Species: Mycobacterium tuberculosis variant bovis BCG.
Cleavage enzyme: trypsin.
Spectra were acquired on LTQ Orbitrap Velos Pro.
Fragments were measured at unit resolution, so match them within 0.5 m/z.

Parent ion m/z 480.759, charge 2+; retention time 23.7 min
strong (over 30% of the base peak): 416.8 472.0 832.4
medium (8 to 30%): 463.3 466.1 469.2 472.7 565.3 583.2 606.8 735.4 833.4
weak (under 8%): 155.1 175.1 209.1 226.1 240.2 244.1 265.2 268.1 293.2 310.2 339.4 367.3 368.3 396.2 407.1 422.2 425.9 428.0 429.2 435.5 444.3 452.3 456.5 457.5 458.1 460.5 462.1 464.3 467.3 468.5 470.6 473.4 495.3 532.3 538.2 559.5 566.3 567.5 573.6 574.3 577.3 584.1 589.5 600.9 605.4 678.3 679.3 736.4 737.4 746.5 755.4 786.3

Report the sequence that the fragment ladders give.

Precursor m/z 480.759, charge 2+, neutral mass 959.503 Da.

The y series is read from the C-terminus and starts from water plus a proton (19.018):
y ion 466.1: +447.1 = residues not identified by this step
y ion 565.3: +99.2 = V
y ion 678.3: +113.0 = L/I
y ion 735.4: +57.1 = G
y ion 832.4: +97.0 = P
Whole peptide (MH+) minus the last y ion: 128.1 = K/Q

b ladder as read from the N-terminus, with a proton (1.007) as the base:
b2 226.1: +225.1 = a gap that may be K/Q + P (this step gives no order)
b4 396.2: +170.1 = a gap that may be A + V, or G + L/I (this step gives no order)

Combined: (K/Q)PGLV[gap 447.1]. These steps give only the mass of each gap. L = Leu or Ile.

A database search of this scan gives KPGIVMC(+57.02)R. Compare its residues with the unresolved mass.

447.1 Da is MC(+57.02)R, whose residues add up to 447.172.
Total: 959.504 Da calculated, 959.503 Da from the precursor.

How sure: 0.99
Peak identities:
b2-NH3	209.1
b2	226.1
b4	396.2
y7++	416.8
y3	466.1
precursor-H2O++	472.0
y4	565.3
y4 iso1	566.3
y5	678.3
y5 iso1	679.3
y6	735.4
y6 iso1	736.4
y7	832.4
y7 iso1	833.4